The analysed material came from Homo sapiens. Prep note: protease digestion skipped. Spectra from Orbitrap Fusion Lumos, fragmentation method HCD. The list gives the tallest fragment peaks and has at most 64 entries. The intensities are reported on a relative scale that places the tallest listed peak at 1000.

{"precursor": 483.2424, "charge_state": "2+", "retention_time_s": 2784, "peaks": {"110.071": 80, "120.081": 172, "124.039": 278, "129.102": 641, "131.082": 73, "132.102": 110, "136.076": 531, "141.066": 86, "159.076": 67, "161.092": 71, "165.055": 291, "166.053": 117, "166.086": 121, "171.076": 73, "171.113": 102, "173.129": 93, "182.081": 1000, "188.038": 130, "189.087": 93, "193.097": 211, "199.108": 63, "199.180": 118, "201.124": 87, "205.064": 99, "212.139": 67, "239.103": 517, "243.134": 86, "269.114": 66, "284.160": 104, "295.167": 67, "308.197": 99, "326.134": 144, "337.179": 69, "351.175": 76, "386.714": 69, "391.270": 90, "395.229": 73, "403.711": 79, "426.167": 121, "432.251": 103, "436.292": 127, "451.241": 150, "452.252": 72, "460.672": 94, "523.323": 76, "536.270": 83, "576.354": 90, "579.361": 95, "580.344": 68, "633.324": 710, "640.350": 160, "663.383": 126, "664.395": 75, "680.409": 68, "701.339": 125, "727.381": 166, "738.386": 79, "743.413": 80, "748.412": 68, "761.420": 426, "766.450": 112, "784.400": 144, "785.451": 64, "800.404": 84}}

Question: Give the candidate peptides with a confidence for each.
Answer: GM[+15.9949]KPPLSGY (99%)

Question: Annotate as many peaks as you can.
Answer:
- Y immonium, 136.076
- b2-CH4SO, 141.066
- internal-LS-CO, 173.129
- y1, 182.081
- internal-LS, 201.124
- b2, 205.064
- y2, 239.103
- internal-PPL, 308.197
- y3, 326.134
- internal-PPLS, 395.229
- internal-KPPL, 436.292
- p-CH4SO++, 451.241
- internal-PPLSG, 452.252
- y5, 536.270
- b6-CH4SO, 576.354
- y6, 633.324
- b6, 640.350
- b7-CH4SO, 663.383
- b7, 727.381
- y7-H2O, 743.413
- y7, 761.420
- b8, 784.400

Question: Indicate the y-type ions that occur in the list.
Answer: y1, y2, y3, y5, y6 and y7.